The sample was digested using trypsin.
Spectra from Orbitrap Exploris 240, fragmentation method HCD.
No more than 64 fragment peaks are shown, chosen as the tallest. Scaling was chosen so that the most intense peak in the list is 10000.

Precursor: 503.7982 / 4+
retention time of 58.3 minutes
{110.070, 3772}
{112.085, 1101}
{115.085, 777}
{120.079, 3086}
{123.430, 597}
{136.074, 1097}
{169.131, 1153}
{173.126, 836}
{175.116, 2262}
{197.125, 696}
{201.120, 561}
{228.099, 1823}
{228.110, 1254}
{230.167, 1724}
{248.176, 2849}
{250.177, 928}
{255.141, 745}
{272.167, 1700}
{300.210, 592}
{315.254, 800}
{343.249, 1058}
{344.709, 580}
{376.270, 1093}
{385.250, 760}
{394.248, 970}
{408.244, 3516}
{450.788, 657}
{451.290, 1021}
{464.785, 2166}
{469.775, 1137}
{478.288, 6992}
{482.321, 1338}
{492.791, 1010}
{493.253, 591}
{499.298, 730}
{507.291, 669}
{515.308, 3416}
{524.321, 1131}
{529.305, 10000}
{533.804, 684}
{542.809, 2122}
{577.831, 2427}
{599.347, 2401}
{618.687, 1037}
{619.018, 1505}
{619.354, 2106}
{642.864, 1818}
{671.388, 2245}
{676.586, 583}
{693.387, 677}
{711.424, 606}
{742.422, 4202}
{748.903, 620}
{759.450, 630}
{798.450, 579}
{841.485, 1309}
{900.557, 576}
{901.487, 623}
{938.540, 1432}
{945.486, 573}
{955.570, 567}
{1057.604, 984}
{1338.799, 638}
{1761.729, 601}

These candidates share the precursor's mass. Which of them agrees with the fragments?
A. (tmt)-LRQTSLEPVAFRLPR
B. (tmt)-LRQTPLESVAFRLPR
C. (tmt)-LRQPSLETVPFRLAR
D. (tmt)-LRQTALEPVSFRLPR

A
b and y ions matched in the spectrum: 17 for A, 9 for B, 6 for C and 7 for D.

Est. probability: 99%
Peak assignments:
112.085 imm. R-NH3
120.079 imm. F
169.131 int. PV-CO
173.126 int. SL-CO
175.116 y1
197.125 int. PV
201.120 int. SL
230.167 whole tag
250.177 b2++
255.141 y2-NH3
272.167 y2
315.254 a1
343.249 b1
344.709 y5++
385.250 y3
408.244 b5++
464.785 b6++
469.775 y8-NH3++
478.288 y8++
482.321 b2-NH3
499.298 precursor-H2O++++
524.321 y4-NH3
529.305 b7++
533.804 y9-H2O++
542.809 y9++
577.831 b8++
599.347 y10++
642.864 y11++
671.388 y5-NH3
693.387 y12++
711.424 b4-NH3
742.422 y6-NH3
748.903 y13-NH3++
759.450 y6
798.450 b5-NH3
841.485 y7-NH3
938.540 y8-NH3
955.570 y8
1057.604 b7